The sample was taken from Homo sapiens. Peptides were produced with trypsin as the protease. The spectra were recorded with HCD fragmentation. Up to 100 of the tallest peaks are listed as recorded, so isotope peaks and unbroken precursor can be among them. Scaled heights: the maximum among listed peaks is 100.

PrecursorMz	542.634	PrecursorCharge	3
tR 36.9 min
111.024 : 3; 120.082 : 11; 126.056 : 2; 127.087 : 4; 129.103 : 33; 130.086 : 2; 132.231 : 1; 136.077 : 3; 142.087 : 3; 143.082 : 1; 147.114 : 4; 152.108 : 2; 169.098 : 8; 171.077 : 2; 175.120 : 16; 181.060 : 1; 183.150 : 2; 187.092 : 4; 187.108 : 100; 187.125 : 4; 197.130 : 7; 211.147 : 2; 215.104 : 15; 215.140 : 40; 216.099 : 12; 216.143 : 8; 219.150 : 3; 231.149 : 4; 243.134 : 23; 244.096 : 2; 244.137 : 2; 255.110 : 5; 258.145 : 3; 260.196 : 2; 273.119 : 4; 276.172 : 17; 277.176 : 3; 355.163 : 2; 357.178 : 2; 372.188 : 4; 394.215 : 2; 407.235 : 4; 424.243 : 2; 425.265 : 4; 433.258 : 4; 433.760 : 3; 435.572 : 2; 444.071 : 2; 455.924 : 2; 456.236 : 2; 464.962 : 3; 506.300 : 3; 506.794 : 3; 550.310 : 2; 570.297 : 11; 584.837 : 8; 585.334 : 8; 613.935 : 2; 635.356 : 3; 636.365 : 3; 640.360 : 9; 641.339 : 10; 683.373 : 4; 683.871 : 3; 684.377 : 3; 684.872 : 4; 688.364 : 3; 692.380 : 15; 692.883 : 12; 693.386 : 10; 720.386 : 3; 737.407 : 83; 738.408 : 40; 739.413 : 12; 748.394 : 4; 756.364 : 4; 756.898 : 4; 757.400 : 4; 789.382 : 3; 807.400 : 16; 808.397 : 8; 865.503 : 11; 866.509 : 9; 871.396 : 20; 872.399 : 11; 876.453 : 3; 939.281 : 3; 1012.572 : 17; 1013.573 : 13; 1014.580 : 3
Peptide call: LENTGVFKPSQLHR (99%)
PTMs: none
Formula: C72H116N22O21
Explained intensity: 57%
From protein: Alpha-protein kinase 1 (ALPK1, Q96QP1)
Taxon: Homo sapiens
Peaks accounted for:
120.082,Imm-F
175.120,y1
215.140,a2
216.099,internal NT
216.143,a2 isotope
243.134,b2
244.096,internal EN
244.137,b2 isotope
255.110,internal NTG-H2O
258.145,internal TGV
273.119,internal NTG
276.172,internal FK
277.176,internal FK isotope
357.178,b3
372.188,internal NTGV
424.243,y7-H2O²⁺
425.265,y3
433.258,y7²⁺
433.760,y7²⁺ isotope
506.794,y8²⁺
584.837,y10²⁺
585.334,y10²⁺ isotope
635.356,y11²⁺
640.360,y5
683.373,y12-H2O²⁺
683.871,y12-H2O²⁺ isotope
684.377,y12-H2O²⁺ 2nd isotope
692.380,y12²⁺
692.883,y12²⁺ isotope
693.386,y12²⁺ 2nd isotope
720.386,y6-NH3
737.407,y6
738.408,y6 isotope
739.413,y6 2nd isotope
748.394,y13-NH3²⁺
756.898,y13²⁺
757.400,y13²⁺ isotope
865.503,y7
866.509,y7 isotope
1012.572,y8
1013.573,y8 isotope
1014.580,y8 2nd isotope